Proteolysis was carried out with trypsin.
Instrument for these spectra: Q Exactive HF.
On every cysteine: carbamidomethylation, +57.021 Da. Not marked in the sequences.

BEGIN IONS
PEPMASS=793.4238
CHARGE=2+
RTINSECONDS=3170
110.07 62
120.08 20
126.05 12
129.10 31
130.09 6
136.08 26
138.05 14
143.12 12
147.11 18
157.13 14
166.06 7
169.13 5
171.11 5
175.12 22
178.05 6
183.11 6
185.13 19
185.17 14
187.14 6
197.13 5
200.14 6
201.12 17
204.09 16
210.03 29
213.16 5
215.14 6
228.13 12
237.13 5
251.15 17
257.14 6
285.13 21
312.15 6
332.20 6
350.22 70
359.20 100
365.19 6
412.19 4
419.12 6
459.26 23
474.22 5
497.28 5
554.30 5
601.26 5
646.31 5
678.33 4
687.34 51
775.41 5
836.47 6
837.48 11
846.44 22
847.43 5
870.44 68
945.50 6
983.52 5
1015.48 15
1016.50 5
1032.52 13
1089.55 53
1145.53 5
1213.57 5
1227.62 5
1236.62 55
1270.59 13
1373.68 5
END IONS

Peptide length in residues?
It has 15 residues.

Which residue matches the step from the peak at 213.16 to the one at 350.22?
A difference of 137.06 is observed; it matches histidine (H), residue mass 137.06.

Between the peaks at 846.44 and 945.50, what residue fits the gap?
The match is valine (V): gap 99.06, residue mass 99.07.

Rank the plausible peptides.
IVHFGSVSLTADPSR
Estimated confidence: 99%
Other contenders: none

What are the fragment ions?
y1 175.12
y3 359.20
y6 646.31
y8 846.44
y9 945.50
y10 1032.52
y11 1089.55
y12 1236.62
y13 1373.68
y13²⁺ 687.34
b2 213.16
b3 350.22
b4 497.28
b5 554.30
b12 1227.62
y13-H2O²⁺ 678.33
b3-H2O 332.20
a2 185.17
internal-SL-H2O 183.11
internal-LT-CO 187.14
internal-LT-H2O 197.13
internal-SL 201.12
internal-LT 215.14
internal-VH 237.13
internal-HF-CO 257.14
internal-HF 285.13
H immonium 110.07
F immonium 120.08